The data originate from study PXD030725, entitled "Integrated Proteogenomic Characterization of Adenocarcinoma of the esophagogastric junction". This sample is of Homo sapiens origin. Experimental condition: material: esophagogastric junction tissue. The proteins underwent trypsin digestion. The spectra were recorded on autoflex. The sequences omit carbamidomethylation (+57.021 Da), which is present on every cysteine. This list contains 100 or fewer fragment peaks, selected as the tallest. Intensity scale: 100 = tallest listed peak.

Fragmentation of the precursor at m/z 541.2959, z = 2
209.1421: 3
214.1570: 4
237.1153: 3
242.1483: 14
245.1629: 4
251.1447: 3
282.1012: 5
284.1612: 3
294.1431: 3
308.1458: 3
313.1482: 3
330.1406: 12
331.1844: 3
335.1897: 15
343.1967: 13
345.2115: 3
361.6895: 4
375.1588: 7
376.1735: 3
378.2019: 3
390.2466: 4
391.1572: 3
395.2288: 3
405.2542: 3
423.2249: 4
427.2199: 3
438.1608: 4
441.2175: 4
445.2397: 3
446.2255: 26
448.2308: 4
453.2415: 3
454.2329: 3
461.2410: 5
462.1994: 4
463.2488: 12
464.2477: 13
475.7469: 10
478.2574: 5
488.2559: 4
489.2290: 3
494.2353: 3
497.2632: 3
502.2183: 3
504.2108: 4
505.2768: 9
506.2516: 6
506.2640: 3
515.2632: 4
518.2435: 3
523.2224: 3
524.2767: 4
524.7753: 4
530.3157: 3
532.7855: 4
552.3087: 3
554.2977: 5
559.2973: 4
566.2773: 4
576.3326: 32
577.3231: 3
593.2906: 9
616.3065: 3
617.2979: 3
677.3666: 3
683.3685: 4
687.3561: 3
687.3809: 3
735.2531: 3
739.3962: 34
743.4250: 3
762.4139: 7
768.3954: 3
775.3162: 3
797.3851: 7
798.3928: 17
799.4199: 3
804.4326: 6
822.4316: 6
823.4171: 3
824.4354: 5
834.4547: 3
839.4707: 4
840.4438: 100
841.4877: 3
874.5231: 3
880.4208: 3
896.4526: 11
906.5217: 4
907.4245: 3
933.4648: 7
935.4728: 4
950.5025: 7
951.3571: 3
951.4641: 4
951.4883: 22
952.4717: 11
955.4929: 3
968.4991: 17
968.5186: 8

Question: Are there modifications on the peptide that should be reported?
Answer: No, none to report.

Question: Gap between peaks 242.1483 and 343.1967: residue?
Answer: The spacing comes out at 101.0484. That corresponds to threonine (T), residue mass 101.0477.

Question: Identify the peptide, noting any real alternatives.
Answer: IQTYLQSTK
Chance of being right: 99%
Other contenders: -

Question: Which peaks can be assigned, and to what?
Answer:
  335.1897 y3 +STK
  463.2488 y4 +Q
  576.3326 y5 +L
  739.3962 y6 +Y
  840.4438 y7 +T
  968.4991 y8 +Q
  242.1483 b2 +IQ
  343.1967 b3 +T
  506.2640 b4 +Y
  935.4728 b8
  445.2397 y4-H2O
  446.2255 y4-NH3
  361.6895 y6-NH3²⁺
  822.4316 y7-H2O
  823.4171 y7-NH3
  475.7469 y8-H2O²⁺
  489.2290 b4-NH3
  214.1570 a2
  532.7855 prec-NH3²⁺
  378.2019 int TYL

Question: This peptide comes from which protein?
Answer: UMP-CMP kinase (CMPK1, P30085), residues 152 to 160.

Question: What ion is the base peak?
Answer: The peak at m/z 840.4438 is y7: the last 7 residues (TYLQSTK), charge 1+.